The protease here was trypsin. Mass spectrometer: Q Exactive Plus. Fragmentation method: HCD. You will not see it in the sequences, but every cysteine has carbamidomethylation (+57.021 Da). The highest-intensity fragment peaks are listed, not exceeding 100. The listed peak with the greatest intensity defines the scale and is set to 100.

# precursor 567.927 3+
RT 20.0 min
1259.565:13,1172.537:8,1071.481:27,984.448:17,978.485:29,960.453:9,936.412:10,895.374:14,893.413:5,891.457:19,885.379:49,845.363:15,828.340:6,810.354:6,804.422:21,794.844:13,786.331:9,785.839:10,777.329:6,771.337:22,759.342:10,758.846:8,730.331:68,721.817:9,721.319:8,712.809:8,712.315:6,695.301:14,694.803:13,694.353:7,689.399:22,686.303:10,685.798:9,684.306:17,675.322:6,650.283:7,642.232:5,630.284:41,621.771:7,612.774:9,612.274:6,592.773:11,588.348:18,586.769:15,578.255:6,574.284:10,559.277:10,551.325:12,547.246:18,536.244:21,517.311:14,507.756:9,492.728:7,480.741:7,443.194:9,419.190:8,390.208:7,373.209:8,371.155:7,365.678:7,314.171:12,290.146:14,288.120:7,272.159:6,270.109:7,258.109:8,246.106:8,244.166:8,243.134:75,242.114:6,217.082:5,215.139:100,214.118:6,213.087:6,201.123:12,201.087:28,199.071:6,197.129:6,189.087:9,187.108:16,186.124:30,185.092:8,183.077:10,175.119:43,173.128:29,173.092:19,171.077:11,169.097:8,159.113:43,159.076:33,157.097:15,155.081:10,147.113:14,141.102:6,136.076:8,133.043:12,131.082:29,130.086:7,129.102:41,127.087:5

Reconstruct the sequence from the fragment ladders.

Precursor m/z = 567.927, charge = 3+, neutral mass = 1700.759 Da.

y series, C-terminal end first, starting from the mass of water plus a proton (19.018):
y1 175.119: +156.101 = R
y2 290.146: +115.027 = D
y3 419.190: +129.044 = E
y4 547.246: +128.056 = Q
y5 684.306: +137.060 = H
y6 771.337: +87.031 = S
y7 885.379: +114.042 = N
y8 984.448: +99.069 = V
y9 1071.481: +87.033 = S
y10 1172.537: +101.056 = T
y11 1259.565: +87.028 = S
Last y ion to whole peptide (MH+): 442.20 = a stretch that the mass alone does not identify

b ladder, read from the N-terminal end, beginning with a proton (1.007):
b2 243.134: +242.127 = a gap that may be E + L/I, or K + N (this step gives no order)
b3 314.171: +71.037 = A

The complement of y 1259.565 lies 129.04 from b 314.171: E

The steps fix <242.127>AESTSVNSHQEDR, where a mass stands for residues that they leave open.

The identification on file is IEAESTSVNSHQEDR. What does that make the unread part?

242.127: IE, 242.127 by calculation
Its calculated mass is 1700.760 Da, and the precursor gives 1700.759.

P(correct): 0.99
Identified fragments: int(SV-CO) at 159.11; int(SV-H2O) at 169.10; int(ST-H2O) at 171.08; int(EA-CO) at 173.09; y1 at 175.12; int(EA-H2O) at 183.08; int(VN-CO) at 186.12; int(SV) at 187.11; int(ST) at 189.09; int(ES-H2O) at 199.07; int(EA) at 201.09; int(VN) at 214.12; a2 at 215.14; int(ES) at 217.08; b2 at 243.13; int(QE) at 258.11; int(AES-H2O) at 270.11; int(AES) at 288.12; y2 at 290.15; b3 at 314.17; y3 at 419.19; y7^2 at 443.19; y8^2 at 492.73; y9^2 at 536.24; y4 at 547.25; y10-NH3^2 at 578.26; y10^2 at 586.77; y11-NH3^2 at 621.77; y11^2 at 630.28; y5 at 684.31; y12-H2O^2 at 685.80; y12-H2O^2 isotope at 686.30; y12^2 at 694.80; y12^2 isotope at 695.30; y13-H2O^2 at 721.32; y13-NH3^2 at 721.82; y6 at 771.34; y14-H2O^2 at 785.84; y14-NH3^2 at 786.33; y14^2 at 794.84; y7 at 885.38; y8 at 984.45; y9 at 1071.48; y10 at 1172.54; y11 at 1259.57